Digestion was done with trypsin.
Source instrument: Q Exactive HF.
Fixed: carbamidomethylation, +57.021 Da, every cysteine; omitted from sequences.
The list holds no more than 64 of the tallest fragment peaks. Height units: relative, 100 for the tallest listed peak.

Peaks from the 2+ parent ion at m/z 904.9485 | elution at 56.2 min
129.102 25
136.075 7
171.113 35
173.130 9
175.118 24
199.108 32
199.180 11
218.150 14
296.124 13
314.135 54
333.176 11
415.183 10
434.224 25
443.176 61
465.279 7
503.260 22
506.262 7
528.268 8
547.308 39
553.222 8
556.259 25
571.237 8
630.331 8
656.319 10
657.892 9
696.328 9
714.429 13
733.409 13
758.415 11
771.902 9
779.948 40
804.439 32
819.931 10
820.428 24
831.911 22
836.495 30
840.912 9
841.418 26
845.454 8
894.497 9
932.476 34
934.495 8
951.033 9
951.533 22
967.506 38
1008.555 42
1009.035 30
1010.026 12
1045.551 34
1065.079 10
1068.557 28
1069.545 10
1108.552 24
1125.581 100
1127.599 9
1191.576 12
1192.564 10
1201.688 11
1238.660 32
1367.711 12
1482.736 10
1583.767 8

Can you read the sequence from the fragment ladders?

The neutral mass of the precursor (m/z 904.9485, 2+) is 1807.882 Da.

y series read C-terminus first; origin at water plus a proton (19.018):
y2 218.150: +199.132 = a gap that fits A + K (order open)
y3 333.176: +115.026 = D
y4 434.224: +101.048 = T
y5 547.308: +113.084 = L/I
y7 733.409: +186.101 = a gap that fits S + V (order open)
y8 804.439: +71.030 = A
y9 967.506: +163.067 = Y
y10 1068.557: +101.051 = T
y11 1125.581: +57.024 = G
y12 1238.660: +113.079 = L/I
y13 1367.711: +129.051 = E
y14 1482.736: +115.025 = D
y15 1583.767: +101.031 = T
Delta (MH+ - last y): 225.12 = a gap that fits P + Q (order open)

Result: [225.12 Da]TDELGTYA[186.101 Da]LTD[199.132 Da], incomplete where a mass is shown. Leu and Ile weigh the same, so both are written L.

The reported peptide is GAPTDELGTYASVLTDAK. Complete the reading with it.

- GAP: calculated 225.111, observed 225.12
- SV: calculated 186.100, observed 186.101
- AK: calculated 199.132, observed 199.132
Calculated mass 1807.884 Da; observed 1807.882 Da.

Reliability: 99%
Peak assignments: 218.150 is y2, 333.176 is y3, 434.224 is y4, 547.308 is y5, 733.409 is y7, 804.439 is y8, 967.506 is y9, 1068.557 is y10, 1125.581 is y11, 1238.660 is y12, 1367.711 is y13, 1482.736 is y14, 1583.767 is y15, 840.912 is y16++, 571.237 is b6, 129.102 is y1-H2O, 1108.552 is y11-NH3, 831.911 is y16-H2O++, 553.222 is b6-H2O, 296.124 is int. PTD-H2O, 314.135 is int. PTD, 415.183 is int. DELG, 443.176 is int. PTDE, 556.259 is int. PTDEL, 136.075 is immonium Y